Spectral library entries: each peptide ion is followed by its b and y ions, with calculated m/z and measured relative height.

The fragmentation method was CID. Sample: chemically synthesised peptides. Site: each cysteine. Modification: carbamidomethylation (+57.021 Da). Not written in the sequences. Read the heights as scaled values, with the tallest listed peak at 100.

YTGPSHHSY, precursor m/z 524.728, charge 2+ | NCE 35
182.081: 6% <y1>
265.118: 22% <b2>
269.113: 19% <y2>
272.119: 2% <y4 2+>
322.140: 2% <b3>
364.162: 6% <y6 2+>
390.675: 10% <b7 2+>
392.672: 100% <y7 2+>
406.172: 11% <y3>
419.193: 7% <b4>
434.191: 83% <b8 2+>
443.196: 69% <y8 2+>
506.225: 54% <b5>
543.231: 5% <y4>
630.263: 5% <y5>
643.283: 9% <b6>
727.316: 19% <y6>
780.342: 19% <b7>
784.337: 75% <y7>
867.374: 4% <b8>
885.385: 10% <y8>

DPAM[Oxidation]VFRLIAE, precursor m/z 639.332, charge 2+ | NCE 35
219.098: 15% <y2>
284.124: 2% <b3>
332.182: 2% <y3>
374.721: 2% <y6 2+>
417.202: 8% <b7 2+>
424.255: 1% <y7 2+>
431.159: 4% <b4>
445.266: 6% <y4>
473.744: 25% <b8 2+>
497.773: 2% <y8 2+>
530.228: 41% <b5>
533.292: 5% <y9 2+>
565.805: 100% <b10 2+>
581.818: 5% <y10 2+>
601.367: 11% <y5>
677.296: 6% <b6>
748.435: 11% <y6>
833.397: 12% <b7>
847.504: 9% <y7>
946.482: 23% <b8>
994.539: 4% <y8>
1059.566: 47% <b9>
1065.576: 1% <y9>
1130.603: 8% <b10>

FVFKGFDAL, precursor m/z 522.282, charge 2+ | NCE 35
203.139: 4% <y2>
247.144: 32% <b2>
318.166: 2% <y3>
394.213: 4% <b3>
421.216: 2% <b7 2+>
456.734: 22% <b8 2+>
465.234: 1% <y4>
650.351: 5% <y6>
726.397: 6% <b6>
797.419: 100% <y7>
841.424: 10% <b7>
896.488: 2% <y8>
912.461: 32% <b8>

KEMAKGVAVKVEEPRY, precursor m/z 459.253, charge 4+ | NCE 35
182.081: 2% <y1>
195.096: 2% <b3 2+>
218.121: 2% <y3 2+>
258.145: 2% <b2>
294.662: 1% <b5 2+>
305.509: 5% <b9 3+>
338.182: 2% <y2>
364.201: 6% <y9 3+>
372.707: 8% <b7 2+>
381.230: 4% <b11 3+>
396.698: 6% <y6 2+>
397.224: 5% <y10 3+>
416.231: 5% <y11 3+>
424.244: 2% <b12 3+>
435.235: 40% <y3>
460.222: 1% <b4>
467.259: 3% <b13 3+>
482.609: 3% <y13 3+>
499.610: 1% <b14 3+>
510.280: 13% <y8 2+>
521.807: 6% <b10 2+>
526.289: 41% <y14 3+>
545.798: 59% <y9 2+>
551.643: 5% <b15 3+>
564.278: 19% <y4>
569.303: 100% <y15 3+>
571.342: 15% <b11 2+>
588.317: 17% <b5>
595.332: 13% <y10 2+>
623.843: 72% <y11 2+>
687.891: 2% <y12 2+>
693.320: 22% <y5>
723.409: 5% <y13 2+>
792.389: 13% <y6>
914.513: 3% <b9>
920.484: 2% <y7>

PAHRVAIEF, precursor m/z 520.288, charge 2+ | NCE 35
166.086: 4% <y1>
169.097: 1% <b2>
231.632: 6% <b4 2+>
295.129: 4% <y2>
306.156: 2% <b3>
316.685: 7% <b6 2+>
373.227: 16% <b7 2+>
408.213: 4% <y3>
436.243: 22% <y7 2+>
437.748: 100% <b8 2+>
462.257: 10% <b4>
471.761: 9% <y8 2+>
479.250: 2% <y4>
561.326: 5% <b5>
578.318: 2% <y5>
632.363: 16% <b6>
734.420: 6% <y6>
745.447: 33% <b7>
871.478: 8% <y7>
874.489: 11% <b8>
942.516: 2% <y8>

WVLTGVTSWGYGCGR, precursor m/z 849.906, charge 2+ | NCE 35
286.155: 9% <b2>
392.171: 5% <y3>
399.239: 7% <b3>
449.193: 26% <y4>
500.287: 7% <b4>
557.308: 5% <b5>
571.756: 3% <y10 2+>
600.267: 1% <y11 2+>
612.256: 25% <y5>
650.791: 2% <y12 2+>
656.377: 26% <b6>
669.277: 67% <y6>
707.333: 50% <y13 2+>
756.867: 4% <y14 2+>
757.424: 10% <b7>
855.357: 14% <y7>
942.389: 49% <y8>
1030.536: 16% <b9>
1043.436: 100% <y9>
1087.557: 7% <b10>
1142.505: 17% <y10>
1199.526: 46% <y11>
1250.620: 11% <b11>
1300.574: 43% <y12>
1307.642: 4% <b12>
1413.658: 29% <y13>
1467.673: 4% <b13>
1512.726: 1% <y14>
1524.694: 2% <b14>